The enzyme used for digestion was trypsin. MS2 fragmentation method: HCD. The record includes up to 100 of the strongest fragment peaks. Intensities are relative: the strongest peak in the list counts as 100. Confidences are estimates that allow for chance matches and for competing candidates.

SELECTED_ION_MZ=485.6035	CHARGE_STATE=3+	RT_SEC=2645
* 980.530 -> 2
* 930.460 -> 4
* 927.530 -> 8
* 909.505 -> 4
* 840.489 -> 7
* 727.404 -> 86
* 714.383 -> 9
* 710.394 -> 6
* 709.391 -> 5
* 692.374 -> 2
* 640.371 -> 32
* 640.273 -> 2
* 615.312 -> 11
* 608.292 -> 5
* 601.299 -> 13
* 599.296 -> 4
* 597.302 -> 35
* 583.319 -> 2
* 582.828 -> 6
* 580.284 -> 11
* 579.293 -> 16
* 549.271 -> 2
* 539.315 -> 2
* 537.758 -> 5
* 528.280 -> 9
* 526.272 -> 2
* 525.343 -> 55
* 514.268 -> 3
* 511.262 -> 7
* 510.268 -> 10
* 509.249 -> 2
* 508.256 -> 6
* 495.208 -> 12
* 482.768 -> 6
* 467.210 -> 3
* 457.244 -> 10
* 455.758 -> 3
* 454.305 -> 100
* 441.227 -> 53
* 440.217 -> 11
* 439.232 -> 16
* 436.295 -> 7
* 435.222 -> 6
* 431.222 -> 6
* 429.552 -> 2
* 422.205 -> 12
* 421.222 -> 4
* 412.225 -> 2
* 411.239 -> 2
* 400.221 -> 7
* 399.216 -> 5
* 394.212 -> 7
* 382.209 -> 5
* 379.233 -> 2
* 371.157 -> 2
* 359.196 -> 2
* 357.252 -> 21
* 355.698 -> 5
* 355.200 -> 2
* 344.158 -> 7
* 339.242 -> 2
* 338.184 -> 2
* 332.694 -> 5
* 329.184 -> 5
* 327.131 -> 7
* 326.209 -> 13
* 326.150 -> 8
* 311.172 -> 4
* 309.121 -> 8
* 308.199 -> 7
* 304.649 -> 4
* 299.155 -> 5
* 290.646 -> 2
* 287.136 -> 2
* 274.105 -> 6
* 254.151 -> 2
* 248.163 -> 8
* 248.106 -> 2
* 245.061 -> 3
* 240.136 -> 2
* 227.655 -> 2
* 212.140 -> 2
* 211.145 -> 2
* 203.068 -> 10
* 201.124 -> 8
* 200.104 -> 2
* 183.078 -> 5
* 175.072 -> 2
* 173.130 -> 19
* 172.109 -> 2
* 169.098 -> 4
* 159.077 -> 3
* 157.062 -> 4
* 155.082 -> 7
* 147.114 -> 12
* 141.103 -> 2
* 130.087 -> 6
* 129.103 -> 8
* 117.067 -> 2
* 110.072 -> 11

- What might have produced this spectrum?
  QAGSLASLSDAPPLK
Reliability: 99%

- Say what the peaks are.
  129.10 = y1-H2O, 130.09 = y1-NH3, 141.10 = internal-AP-CO, 147.11 = y1, 159.08 = internal-AS, 169.10 = internal-AP, 172.11 = a2, 173.13 = internal-SL-CO, 175.07 = internal-SD-CO, 183.08 = b2-NH3, 200.10 = b2, 201.12 = internal-SL, 203.07 = internal-SD, 211.15 = internal-PL, 227.66 = y4^2+, 274.11 = internal-SDA, 308.20 = internal-PPL, 326.15 = b4-H2O, 327.13 = b4-NH3, 329.18 = internal-AGSL, 339.24 = y3-H2O, 344.16 = b4, 355.20 = y7-H2O^2+, 357.25 = y3, 359.20 = internal-SLAS, 371.16 = internal-SDAP, 436.30 = y4-H2O, 439.23 = b5-H2O, 440.22 = b5-NH3, 454.31 = y4, 457.24 = b5, 510.27 = b6-H2O, 525.34 = y5, 528.28 = b6, 597.30 = b7-H2O, 615.31 = b7, 640.37 = y6, 709.39 = y7-H2O, 710.39 = b8-H2O, 727.40 = y7, 840.49 = y8, 909.51 = y9-H2O, 927.53 = y9, 930.46 = b10

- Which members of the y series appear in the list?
  y1, y3, y4, y5, y6, y7, y8 and y9.

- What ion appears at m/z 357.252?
  Peak m/z 357.252 -> y3: the last 3 residues (PLK), charge 1+.

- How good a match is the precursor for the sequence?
  Since the calculated m/z is 485.5998, the error works out to +7.6 ppm.